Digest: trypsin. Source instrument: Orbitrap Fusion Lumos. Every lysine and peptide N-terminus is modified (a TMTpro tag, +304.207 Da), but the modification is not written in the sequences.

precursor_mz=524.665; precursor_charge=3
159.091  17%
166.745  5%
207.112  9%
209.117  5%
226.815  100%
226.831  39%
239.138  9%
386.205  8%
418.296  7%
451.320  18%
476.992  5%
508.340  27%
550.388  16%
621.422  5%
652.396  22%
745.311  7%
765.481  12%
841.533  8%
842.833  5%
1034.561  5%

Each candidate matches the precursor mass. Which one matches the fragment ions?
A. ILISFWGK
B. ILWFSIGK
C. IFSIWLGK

C, namely IFSIWLGK. b and y ions matched: 3 for A, 4 for B and 6 for C.

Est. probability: 99%
Peaks accounted for:
- y2+, 508.340
- b3+, 652.396
- y1+, 451.320
- imm W, 159.091
- b4+, 765.481
- b1+, 418.296
- y3+, 621.422